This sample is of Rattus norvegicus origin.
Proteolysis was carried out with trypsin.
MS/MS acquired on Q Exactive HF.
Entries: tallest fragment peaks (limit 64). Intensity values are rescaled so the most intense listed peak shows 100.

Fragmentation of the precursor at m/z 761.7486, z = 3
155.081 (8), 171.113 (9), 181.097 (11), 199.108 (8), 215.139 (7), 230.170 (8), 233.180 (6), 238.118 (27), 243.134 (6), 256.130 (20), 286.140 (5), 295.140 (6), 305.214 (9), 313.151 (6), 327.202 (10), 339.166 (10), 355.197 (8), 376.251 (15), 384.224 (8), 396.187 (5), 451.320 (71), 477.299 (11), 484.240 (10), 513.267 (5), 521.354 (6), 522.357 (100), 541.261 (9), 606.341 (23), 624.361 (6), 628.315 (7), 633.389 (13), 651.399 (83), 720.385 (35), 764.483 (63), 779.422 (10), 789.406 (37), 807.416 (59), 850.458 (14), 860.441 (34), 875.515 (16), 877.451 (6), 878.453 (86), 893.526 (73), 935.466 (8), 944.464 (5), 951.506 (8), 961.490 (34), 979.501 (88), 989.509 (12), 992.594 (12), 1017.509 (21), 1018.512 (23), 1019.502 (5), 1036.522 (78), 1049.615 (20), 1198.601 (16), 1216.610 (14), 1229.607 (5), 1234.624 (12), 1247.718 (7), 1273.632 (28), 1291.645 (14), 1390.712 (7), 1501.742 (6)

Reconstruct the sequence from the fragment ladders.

In neutral form, the 3+ precursor at m/z 761.7486 has a mass of 2282.224 Da.

The y-ion series, read from the C-terminus, with a start of 19.018 (water plus a proton):
y1 451.320: +432.302 = K(+304.21)
y2 522.357: +71.037 = A
y3 651.399: +129.042 = E
y4 764.483: +113.084 = L/I
y5 893.526: +129.043 = E
y6 992.594: +99.068 = V
y7 1049.615: +57.021 = G
y9 1247.718: +198.103 = a gap that fits P + T (order open)
The last y ion falls 1035.51 short of MH+, which corresponds to unidentified residues

b ions in order from the N-terminus, measured from a proton (1.007):
b1 376.251: +375.244 = A with the terminal +304.21
b2 477.299: +101.048 = T
b3 606.341: +129.042 = E
b4 720.385: +114.044 = N
b5 807.416: +87.031 = S
b6 878.453: +71.037 = A
b7 979.501: +101.048 = T
b8 1036.522: +57.021 = G
b10 1234.624: +198.102 = a gap that fits P + T (order open)
b11 1291.645: +57.021 = G
b12 1390.712: +99.067 = V

Combined: (tmtpro)-ATENSATG(198.102 Da)GVELEAK(tmtpro). These steps give only the mass of each gap. Any L could be I.

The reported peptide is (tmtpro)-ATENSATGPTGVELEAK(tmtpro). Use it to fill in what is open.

Gap 198.102 -> PT (198.100)
The peptide's calculated mass is 2282.225 Da.

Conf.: very strong, 99%
Assignments: 155.081 = internal-GP | 171.113 = internal-PT-CO | 181.097 = internal-PT-H2O | 199.108 = internal-PT | 215.139 = internal-EL-CO | 238.118 = internal-TGP-H2O | 243.134 = internal-EL | 256.130 = internal-TGP | 286.140 = internal-GVE | 305.214 = cleaved tag | 313.151 = internal-GPTG | 355.197 = internal-PTGV | 376.251 = b1 | 451.320 = y1 | 477.299 = b2 | 484.240 = internal-PTGVE | 522.357 = y2 | 606.341 = b3 | 624.361 = y9(2+) | 633.389 = y3-H2O | 651.399 = y3 | 720.385 = b4 | 764.483 = y4 | 779.422 = a5 | 789.406 = b5-H2O | 807.416 = b5 | 850.458 = a6 | 860.441 = b6-H2O | 875.515 = y5-H2O | 878.453 = b6 | 893.526 = y5 | 951.506 = a7 | 961.490 = b7-H2O | 979.501 = b7 | 992.594 = y6 | 1018.512 = b8-H2O | 1019.502 = b8-NH3 | 1036.522 = b8 | 1049.615 = y7 | 1216.610 = b10-H2O | 1234.624 = b10 | 1247.718 = y9 | 1273.632 = b11-H2O | 1291.645 = b11 | 1390.712 = b12 | 1501.742 = b13-H2O